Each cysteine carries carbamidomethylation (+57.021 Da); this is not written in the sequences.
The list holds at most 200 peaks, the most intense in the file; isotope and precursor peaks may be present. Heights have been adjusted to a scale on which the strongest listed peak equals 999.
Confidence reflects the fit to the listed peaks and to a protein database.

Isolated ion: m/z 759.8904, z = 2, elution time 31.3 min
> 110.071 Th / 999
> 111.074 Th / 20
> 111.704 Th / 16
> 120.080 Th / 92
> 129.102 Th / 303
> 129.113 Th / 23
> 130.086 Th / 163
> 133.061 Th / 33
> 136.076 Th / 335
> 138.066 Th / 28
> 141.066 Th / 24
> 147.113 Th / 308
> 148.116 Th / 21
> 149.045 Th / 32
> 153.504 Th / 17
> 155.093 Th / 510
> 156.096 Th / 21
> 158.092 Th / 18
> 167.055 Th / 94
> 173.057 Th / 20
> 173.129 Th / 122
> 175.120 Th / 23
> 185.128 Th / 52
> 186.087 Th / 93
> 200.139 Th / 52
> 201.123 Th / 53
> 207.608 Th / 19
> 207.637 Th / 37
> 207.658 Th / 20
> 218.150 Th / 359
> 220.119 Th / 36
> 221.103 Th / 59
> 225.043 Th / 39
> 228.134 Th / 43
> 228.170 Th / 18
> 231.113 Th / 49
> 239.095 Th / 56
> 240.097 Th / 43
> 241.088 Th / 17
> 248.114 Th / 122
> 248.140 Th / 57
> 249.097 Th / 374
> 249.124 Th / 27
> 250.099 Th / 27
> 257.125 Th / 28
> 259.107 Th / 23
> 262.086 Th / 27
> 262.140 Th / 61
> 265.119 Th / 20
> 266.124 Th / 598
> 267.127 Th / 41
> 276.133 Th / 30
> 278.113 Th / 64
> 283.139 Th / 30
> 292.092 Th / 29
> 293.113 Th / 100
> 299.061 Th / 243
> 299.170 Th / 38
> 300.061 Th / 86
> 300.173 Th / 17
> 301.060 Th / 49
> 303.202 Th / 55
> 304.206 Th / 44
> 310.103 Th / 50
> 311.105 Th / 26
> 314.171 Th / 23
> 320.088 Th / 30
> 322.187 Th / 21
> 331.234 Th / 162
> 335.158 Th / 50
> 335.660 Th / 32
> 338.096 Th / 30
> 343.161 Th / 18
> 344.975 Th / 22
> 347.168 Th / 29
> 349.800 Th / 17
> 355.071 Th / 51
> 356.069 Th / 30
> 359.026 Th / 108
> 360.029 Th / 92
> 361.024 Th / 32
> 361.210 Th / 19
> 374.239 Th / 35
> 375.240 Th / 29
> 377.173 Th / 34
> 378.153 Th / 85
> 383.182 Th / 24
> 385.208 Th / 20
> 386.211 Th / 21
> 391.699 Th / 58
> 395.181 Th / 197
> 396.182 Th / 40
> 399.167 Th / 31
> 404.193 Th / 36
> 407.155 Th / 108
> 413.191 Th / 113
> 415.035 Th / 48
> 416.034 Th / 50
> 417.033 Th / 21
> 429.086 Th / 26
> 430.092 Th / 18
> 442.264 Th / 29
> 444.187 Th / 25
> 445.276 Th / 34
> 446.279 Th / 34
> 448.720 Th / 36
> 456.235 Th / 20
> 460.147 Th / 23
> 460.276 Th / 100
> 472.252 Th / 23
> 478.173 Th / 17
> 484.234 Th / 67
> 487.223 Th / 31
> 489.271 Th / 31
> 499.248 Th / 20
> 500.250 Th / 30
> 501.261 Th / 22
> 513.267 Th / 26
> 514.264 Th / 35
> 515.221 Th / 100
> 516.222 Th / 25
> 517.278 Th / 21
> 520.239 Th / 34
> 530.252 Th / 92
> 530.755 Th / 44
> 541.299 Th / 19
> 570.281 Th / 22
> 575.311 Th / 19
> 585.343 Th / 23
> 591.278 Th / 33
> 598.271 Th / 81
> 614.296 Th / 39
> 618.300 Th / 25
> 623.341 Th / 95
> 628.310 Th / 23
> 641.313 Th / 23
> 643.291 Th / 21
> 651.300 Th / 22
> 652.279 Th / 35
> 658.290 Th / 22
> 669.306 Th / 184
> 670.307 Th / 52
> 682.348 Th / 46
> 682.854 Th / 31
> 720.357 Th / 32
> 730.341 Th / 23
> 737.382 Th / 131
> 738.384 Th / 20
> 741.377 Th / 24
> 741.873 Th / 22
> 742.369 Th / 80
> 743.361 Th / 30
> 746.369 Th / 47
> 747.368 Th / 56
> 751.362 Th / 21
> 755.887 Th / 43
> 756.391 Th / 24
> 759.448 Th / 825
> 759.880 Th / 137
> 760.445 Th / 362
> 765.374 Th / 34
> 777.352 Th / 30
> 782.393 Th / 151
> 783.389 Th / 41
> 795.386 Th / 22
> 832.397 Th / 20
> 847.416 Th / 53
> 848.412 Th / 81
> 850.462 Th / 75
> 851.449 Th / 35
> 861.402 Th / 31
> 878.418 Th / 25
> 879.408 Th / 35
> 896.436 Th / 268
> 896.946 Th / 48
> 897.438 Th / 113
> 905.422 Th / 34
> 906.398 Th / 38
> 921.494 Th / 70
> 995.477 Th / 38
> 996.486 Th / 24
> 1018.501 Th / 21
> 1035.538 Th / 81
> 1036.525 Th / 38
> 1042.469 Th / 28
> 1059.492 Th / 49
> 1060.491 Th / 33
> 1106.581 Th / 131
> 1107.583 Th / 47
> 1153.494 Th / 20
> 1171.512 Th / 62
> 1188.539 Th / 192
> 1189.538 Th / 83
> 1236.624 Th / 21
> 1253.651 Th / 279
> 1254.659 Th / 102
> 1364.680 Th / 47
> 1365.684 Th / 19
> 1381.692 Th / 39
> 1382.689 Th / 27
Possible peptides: {"HQFANALNYEIAK": "99%"}
Molecular formula: C69H103N19O20; Theoretical neutral mass: 1517.7627 Da; Precursor mass error: +2.3 ppm; Intensity explained: 59%; Bond coverage: 12 of 12
Annotation:
* 110.07 = immonium H
* 111.07 = immonium H+i
* 120.08 = immonium F
* 129.10 = y1-H2O
* 130.09 = y1-NH3
* 136.08 = immonium Y
* 147.11 = y1
* 148.12 = y1+i
* 158.09 = int. AN-CO
* 185.13 = int. AL
* 186.09 = int. AN
* 200.14 = y2-H2O
* 201.12 = y2-NH3
* 218.15 = y2
* 228.13 = int. LN
* 248.11 = b2-H2O
* 248.14 = int. QF-CO
* 249.10 = b2-NH3
* 250.10 = b2-NH3+i
* 257.13 = int. ANA
* 265.12 = int. YE-CO
* 266.12 = b2
* 267.13 = b2+i
* 276.13 = int. QF
* 278.11 = int. NY
* 293.11 = int. YE
* 299.17 = int. NAL
* 300.17 = int. NAL+i
* 314.17 = int. EIA
* 331.23 = y3
* 335.16 = b6(2+)
* 335.66 = b6(2+)+i
* 347.17 = int. QFA
* 383.18 = b7-NH3(2+)
* 391.70 = b7(2+)
* 395.18 = b3-H2O
* 396.18 = b3-H2O+i
* 404.19 = int. FANA
* 407.16 = int. NYE
* 413.19 = b3
* 442.26 = y4-H2O
* 448.72 = b8(2+)
* 456.24 = a4
* 460.28 = y4
* 484.23 = b4
* 520.24 = int. LNYE
* 530.25 = b9(2+)
* 530.76 = b9(2+)+i
* 570.28 = a5
* 598.27 = b5
* 623.34 = y5
* 641.31 = a6
* 651.30 = b6-H2O
* 652.28 = b6-NH3
* 669.31 = b6
* 670.31 = b6+i
* 682.35 = y12-H2O(2+)
* 682.85 = y12-H2O(2+)+i
* 720.36 = y6-NH3
* 737.38 = y6
* 738.38 = y6+i
* 765.37 = b7-NH3
* 782.39 = b7
* 850.46 = y7
* 878.42 = b8-H2O
* 879.41 = b8-NH3
* 896.44 = b8
* 897.44 = b8+i
* 921.49 = y8
* 1035.54 = y9
* 1042.47 = b9-NH3
* 1059.49 = b9
* 1060.49 = b9+i
* 1106.58 = y10
* 1107.58 = y10+i
* 1171.51 = b10-NH3
* 1188.54 = b10
* 1189.54 = b10+i
* 1236.62 = y11-NH3
* 1253.65 = y11
* 1254.66 = y11+i
* 1364.68 = y12-NH3
* 1365.68 = y12-NH3+i
* 1381.69 = y12
* 1382.69 = y12+i

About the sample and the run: Peptides were generated by digestion with trypsin. Peptides were fragmented with HCD and the spectra were recorded on Q Exactive.